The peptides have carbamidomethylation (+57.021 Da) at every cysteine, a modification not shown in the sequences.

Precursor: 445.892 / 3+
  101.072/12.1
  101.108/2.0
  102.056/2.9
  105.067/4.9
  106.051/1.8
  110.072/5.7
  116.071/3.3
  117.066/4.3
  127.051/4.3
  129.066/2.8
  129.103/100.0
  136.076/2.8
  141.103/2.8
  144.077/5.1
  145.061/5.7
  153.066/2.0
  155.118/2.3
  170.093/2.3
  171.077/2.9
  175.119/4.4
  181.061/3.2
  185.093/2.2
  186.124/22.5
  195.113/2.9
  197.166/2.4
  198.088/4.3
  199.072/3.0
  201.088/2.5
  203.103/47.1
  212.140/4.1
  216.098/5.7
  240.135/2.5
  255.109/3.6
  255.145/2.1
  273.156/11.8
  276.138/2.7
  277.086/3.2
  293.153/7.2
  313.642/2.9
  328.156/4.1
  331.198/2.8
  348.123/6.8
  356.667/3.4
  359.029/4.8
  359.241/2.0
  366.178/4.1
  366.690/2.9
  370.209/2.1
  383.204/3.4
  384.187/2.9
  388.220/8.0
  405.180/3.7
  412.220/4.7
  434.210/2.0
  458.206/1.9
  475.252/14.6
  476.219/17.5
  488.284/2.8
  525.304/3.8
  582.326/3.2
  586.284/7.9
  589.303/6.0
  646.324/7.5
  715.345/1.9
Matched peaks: [(101.072, "imm(Q)"), (101.108, "a1"), (102.056, "imm(E)"), (106.051, "y1"), (185.093, "y2-H2O"), (203.103, "y2"), (212.140, "b2-CH4SO"), (255.145, "int(SGK-H2O)"), (273.156, "int(SGK)"), (276.138, "b2"), (293.153, "y6-H2O++"), (331.198, "y3"), (348.123, "int(M[Oxidation]EA)"), (370.209, "y4-H2O"), (388.220, "y4"), (405.180, "b3"), (412.220, "b4-CH4SO"), (458.206, "b4-H2O"), (475.252, "y5"), (476.219, "b4"), (525.304, "b5-CH4SO"), (582.326, "b6-CH4SO"), (586.284, "y6-NH3"), (589.303, "b5"), (646.324, "b6"), (715.345, "b7-H2O")]
Proposed sequence: KM[Oxidation]EALGSQSGKPS
Confidence in the match: 0.99
Modified residues: oxidation on M2
Calculated mass: 1334.6500 Da
Share of listed intensity explained: 43%
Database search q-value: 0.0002
Observed mass: 1334.654 Da
Order not fixed by the main ion series: K1-M2, S7-Q8

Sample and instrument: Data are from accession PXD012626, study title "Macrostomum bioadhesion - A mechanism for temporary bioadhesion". Sample from Macrostomum lignano. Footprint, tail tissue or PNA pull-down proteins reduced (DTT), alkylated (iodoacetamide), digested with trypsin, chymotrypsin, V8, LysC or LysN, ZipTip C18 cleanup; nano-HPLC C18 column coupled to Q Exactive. Experimental condition: strain: DV1; material: tail tissue; extract: deglycosylated. Digestion of the proteins employed Lys-N. Spectra were recorded on Q Exactive using HCD fragmentation.